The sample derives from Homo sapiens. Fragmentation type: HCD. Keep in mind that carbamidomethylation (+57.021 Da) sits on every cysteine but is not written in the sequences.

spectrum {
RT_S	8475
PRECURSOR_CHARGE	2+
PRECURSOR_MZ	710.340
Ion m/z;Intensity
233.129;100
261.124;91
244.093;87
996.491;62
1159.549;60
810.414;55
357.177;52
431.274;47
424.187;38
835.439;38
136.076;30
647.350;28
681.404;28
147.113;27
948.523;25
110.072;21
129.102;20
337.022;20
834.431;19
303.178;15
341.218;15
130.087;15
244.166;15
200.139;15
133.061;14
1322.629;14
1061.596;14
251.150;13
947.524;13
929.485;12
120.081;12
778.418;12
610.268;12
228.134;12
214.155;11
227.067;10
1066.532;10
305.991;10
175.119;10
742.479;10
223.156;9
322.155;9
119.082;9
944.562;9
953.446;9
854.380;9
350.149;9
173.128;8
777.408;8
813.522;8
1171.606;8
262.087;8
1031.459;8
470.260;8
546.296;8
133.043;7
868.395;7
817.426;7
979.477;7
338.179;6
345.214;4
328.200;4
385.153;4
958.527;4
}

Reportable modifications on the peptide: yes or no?
None to report.

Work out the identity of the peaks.
- 129.10: y1-H2O
- 130.09: y1-NH3
- 136.08: immonium Y
- 147.11: y1
- 233.13: a2
- 244.09: internal DQ
- 261.12: b2
- 322.16: internal YW-CO
- 350.15: internal YW
- 424.19: b3
- 431.27: y3
- 546.30: y4
- 610.27: b4
- 647.35: y5
- 810.41: y6
- 996.49: y7
- 1159.55: y8
- 1322.63: y9

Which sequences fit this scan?
PYYWYTDQRK
Assignment confidence: near certain, 99%
Lower-ranked matches: none close

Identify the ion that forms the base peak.
m/z 233.129 is a2: the first 2 residues (PY), charge 1+, minus CO.

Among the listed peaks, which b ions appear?
b2, b3 and b4.